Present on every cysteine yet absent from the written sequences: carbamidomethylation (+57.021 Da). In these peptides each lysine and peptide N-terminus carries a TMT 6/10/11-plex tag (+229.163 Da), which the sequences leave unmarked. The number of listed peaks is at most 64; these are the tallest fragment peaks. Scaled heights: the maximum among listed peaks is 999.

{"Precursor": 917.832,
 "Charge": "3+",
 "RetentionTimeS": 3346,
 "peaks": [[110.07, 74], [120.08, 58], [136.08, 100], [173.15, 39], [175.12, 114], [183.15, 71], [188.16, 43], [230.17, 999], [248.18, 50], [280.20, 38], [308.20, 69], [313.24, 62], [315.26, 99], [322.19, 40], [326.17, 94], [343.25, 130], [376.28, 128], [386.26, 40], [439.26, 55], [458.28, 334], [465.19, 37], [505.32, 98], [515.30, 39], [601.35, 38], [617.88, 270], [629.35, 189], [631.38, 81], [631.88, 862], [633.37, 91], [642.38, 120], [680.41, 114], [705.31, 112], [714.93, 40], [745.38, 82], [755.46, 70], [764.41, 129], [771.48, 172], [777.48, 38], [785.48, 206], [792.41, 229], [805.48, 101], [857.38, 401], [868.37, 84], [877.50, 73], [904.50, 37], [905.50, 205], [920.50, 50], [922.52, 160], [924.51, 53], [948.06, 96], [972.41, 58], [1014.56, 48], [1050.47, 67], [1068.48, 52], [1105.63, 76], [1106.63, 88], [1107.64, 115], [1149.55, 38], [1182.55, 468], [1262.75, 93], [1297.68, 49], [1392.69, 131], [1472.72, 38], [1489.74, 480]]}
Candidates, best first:
- LDGNYLKPPIPLDLMMCFR, 0.99
Modified residues: only the fixed ones
Formula: C120[13C]8H205N27[15N]2O31S3
Monoisotopic mass: 2750.4728 Da
Bond coverage: 13 of 18
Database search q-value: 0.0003
Protein match: Prolargin (PRELP, P51888)
Residues: 357-375
Fragment assignments: imm. F 120.08, imm. Y 136.08, y1 175.12, intact tag 230.17, int. PPI 308.20, a1 315.26, y2 322.19, int. PLD 326.17, b1 343.25, int. IPLD 439.26, b2 458.28, y3-NH3 465.19, b3 515.30, a4 601.35, b4 629.35, b7(2+) 631.88, int. PPIPLD 633.37, b8(2+) 680.41, y12(2+) 745.38, a5 764.41, b10(2+) 785.48, b5 792.41, y6 857.38, a6 877.50, b6 905.50, b13(2+) 948.06, y7 972.41, y9 1182.55, b7 1262.75, y11 1392.69, y12-NH3 1472.72, y12 1489.74

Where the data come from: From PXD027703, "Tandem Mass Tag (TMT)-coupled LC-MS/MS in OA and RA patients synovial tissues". Species of origin: Homo sapiens. Synovial tissue lysed in SDT buffer (SDS, Tris, DTT), trypsin digestion, TMT labelling, high pH reversed-phase fractionation into fractions, LC-MS/MS on Q Exactive. Conditions of this sample: run type: fraction series; material: synovial tissue; mixed groups: rheumatoid arthritis pools and osteoarthritis pools; extract: high pH reversed-phase peptide fraction. Digestion: trypsin. Tandem mass spectra were obtained on Q Exactive by means of HCD fragmentation.